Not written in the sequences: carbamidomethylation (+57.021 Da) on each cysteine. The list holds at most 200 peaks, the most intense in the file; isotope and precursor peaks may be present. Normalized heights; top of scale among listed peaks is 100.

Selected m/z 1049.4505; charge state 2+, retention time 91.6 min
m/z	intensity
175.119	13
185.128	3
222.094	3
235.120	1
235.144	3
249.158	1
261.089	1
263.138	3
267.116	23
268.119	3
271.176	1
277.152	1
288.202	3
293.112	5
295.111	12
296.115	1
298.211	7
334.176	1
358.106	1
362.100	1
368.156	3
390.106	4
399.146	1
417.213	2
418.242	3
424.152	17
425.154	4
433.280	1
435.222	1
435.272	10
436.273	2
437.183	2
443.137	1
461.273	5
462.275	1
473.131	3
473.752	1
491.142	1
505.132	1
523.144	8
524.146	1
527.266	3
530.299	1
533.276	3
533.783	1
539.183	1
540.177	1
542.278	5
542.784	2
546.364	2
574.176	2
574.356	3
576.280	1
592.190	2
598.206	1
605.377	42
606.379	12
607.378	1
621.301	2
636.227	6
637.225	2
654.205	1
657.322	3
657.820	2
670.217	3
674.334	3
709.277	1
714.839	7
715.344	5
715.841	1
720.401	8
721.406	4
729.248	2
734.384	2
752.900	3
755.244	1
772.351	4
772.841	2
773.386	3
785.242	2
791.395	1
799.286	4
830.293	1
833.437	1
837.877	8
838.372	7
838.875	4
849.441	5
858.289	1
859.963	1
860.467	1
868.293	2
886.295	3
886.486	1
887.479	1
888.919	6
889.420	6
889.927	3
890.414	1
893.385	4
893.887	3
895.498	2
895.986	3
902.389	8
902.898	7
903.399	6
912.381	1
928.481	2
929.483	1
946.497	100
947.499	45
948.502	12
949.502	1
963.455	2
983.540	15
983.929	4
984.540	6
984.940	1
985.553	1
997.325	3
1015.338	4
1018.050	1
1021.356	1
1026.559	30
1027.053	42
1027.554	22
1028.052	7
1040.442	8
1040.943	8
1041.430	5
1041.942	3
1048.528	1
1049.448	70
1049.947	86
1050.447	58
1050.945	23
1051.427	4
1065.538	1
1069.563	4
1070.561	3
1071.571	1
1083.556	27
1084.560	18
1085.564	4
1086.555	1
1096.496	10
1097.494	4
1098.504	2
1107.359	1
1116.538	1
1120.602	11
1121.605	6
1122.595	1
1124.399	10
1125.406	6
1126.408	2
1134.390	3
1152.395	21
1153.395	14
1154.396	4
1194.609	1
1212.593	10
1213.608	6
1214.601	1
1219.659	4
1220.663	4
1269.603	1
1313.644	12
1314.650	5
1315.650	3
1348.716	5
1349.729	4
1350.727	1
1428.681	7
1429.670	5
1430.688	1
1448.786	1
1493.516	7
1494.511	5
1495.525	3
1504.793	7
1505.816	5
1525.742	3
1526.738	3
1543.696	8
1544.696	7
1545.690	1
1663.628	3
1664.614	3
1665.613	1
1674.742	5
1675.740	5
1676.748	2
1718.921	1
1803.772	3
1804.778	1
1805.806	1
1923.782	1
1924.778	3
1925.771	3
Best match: MYEMDDTEHPEDGIFIR
Est. probability: 99%
Other candidates: none found
Modified residues: none; Calculated monoisotopic mass: 2096.8819 Da; Precursor mass error: +2.1 ppm; Cleavages seen: 15 of 16; Protein: Mitotic checkpoint protein BUB3 (BUB3, O43684); Residues: 298-314; Taxon: Homo sapiens; Order taken from the database: G13-I14
Peak identities:
175.119: y1
288.202: y2
435.272: y3
605.377: y5
720.401: y6
849.441: y7
946.497: y8
473.752: y8^2+
1083.556: y9
542.278: y9^2+
1212.593: y10
1313.644: y11
657.322: y11^2+
1428.681: y12
714.839: y12^2+
1543.696: y13
772.351: y13^2+
1674.742: y14
837.877: y14^2+
1803.772: y15
902.389: y15^2+
983.929: y16^2+
295.111: b2
424.152: b3
670.217: b5
785.242: b6
886.295: b7
1015.338: b8
1152.395: b9
1493.516: b12
1663.628: b14
1923.782: b16
271.176: y2-NH3
418.242: y3-NH3
928.481: y8-H2O
1065.538: y9-H2O
533.276: y9-H2O^2+
893.385: y15-H2O^2+
868.293: b7-H2O
997.325: b8-H2O
1134.390: b9-H2O
267.116: a2
1124.399: a9
1040.442: prec-H2O^2+
1049.448: prec^2+
235.120: internal-HP
261.089: internal-EM
293.112: internal-YE
362.100: internal-MDD
368.156: internal-TEH
491.142: internal-EMDD
539.183: internal-YEMD
268.119: a2 M+1
296.115: b2 M+1
425.154: b3 M+1
436.273: y3 M+1
533.783: y9-H2O^2+ M+1
542.784: y9^2+ M+1
606.379: y5 M+1
607.378: y5 M+2
657.820: y11^2+ M+1
715.344: y12^2+ M+1
715.841: y12^2+ M+2
721.406: y6 M+1
838.372: y14^2+ M+1
838.875: y14^2+ M+2
893.887: y15-H2O^2+ M+1
902.898: y15^2+ M+1
903.399: y15^2+ M+2
929.483: y8-H2O M+1
947.499: y8 M+1
948.502: y8 M+2
949.502: y8 M+3
1040.943: prec-H2O^2+ M+1
1049.947: prec^2+ M+1
1050.447: prec^2+ M+2
1050.945: prec^2+ M+3
1084.560: y9 M+1
1085.564: y9 M+2
1125.406: a9 M+1
1126.408: a9 M+2
1153.395: b9 M+1
1154.396: b9 M+2
1314.650: y11 M+1
1315.650: y11 M+2
1494.511: b12 M+1
1495.525: b12 M+2
1544.696: y13 M+1
1545.690: y13 M+2
1675.740: y14 M+1
1676.748: y14 M+2
1804.778: y15 M+1
1924.778: b16 M+1
1925.771: b16 M+2

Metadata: The sample was prepared from Homo sapiens. The sample: strain: LoVo. Acquired with HCD fragmentation.